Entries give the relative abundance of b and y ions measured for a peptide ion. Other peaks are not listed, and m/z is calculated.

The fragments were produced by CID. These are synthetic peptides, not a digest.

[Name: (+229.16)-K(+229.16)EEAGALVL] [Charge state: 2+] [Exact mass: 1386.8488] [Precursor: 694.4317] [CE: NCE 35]
mass/charge,intensity (%),Ion
458.779,2,b4(2+)
487.290,3,b5(2+)
522.808,28,b6(2+)
579.350,92,b7(2+)
628.884,100,b8(2+)
672.393,2,y7
845.513,1,b3
916.550,1,b4
1044.609,2,b6
1157.693,3,b7

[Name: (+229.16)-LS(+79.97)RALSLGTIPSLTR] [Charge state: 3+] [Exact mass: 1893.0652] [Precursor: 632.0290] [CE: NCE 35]
mass/charge,intensity (%),Ion
276.167,1,y2
287.171,3,y5(2+)
333.681,1,b3(2+)
343.254,3,b1
369.199,5,b4(2+)
389.251,3,y3
425.741,24,b5(2+)
469.257,14,b6(2+)
476.283,11,y4
479.290,1,y9(2+)
510.253,3,b2
522.806,2,y10(2+)
525.799,10,b7(2+)
554.310,34,b8(2+)
573.336,100,y5
579.348,4,y11(2+)
604.834,27,b9(2+)
661.376,19,b10(2+)
666.354,1,b3
686.420,14,y6
692.917,8,y13(2+)
709.902,2,b11(2+)
737.391,2,b4
753.418,3,b12(2+)
776.416,2,y14(2+)
787.467,17,y7
809.960,2,b13(2+)
844.489,45,y8
850.475,5,b5
860.484,5,b14(2+)
937.507,1,b6
957.573,7,y9
1044.605,12,y10
1050.591,2,b7
1107.612,3,b8
1157.689,2,y11

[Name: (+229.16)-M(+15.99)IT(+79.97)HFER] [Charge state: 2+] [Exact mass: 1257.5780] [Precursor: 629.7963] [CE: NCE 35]
mass/charge,intensity (%),Ion
304.162,8,y2
377.206,9,b1
441.697,3,y6(2+)
451.230,12,y3
478.219,2,b5(2+)
490.290,9,b2
542.740,4,b6(2+)
588.289,100,y4
671.304,9,b3
769.303,4,y5
808.363,4,b4
882.387,4,y6
955.431,7,b5
1084.474,13,b6

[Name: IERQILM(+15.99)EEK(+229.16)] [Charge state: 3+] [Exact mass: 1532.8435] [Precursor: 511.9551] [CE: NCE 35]
mass/charge,intensity (%),Ion
243.134,8,b2
317.684,4,y3(2+)
320.692,4,b5(2+)
376.276,100,y1
377.235,31,b6(2+)
391.202,75,y4(2+)
399.235,10,b3
447.744,37,y5(2+)
450.752,45,b7(2+)
504.286,22,y6(2+)
505.318,61,y2
515.273,4,b8(2+)
527.294,8,b4
568.315,4,y7(2+)
579.795,57,b9(2+)
634.361,92,y3
640.378,51,b5
646.366,51,y8(2+)
710.887,37,y9(2+)
753.462,57,b6
781.396,25,y4
894.480,2,y5
900.497,12,b7

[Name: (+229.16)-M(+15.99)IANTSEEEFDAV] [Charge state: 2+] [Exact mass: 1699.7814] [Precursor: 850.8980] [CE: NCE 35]
mass/charge,intensity (%),Ion
304.150,6,y3
377.206,19,b1
451.219,12,y4
490.290,25,b2
561.327,94,b3
580.261,12,y5
675.370,62,b4
709.304,37,y6
776.417,62,b5
838.346,25,y7
863.449,37,b6
925.379,12,y8
992.492,100,b7
1026.426,12,y9
1121.535,56,b8
1140.469,12,y10
1211.506,6,y11
1250.577,62,b9
1397.646,31,b10
1512.673,12,b11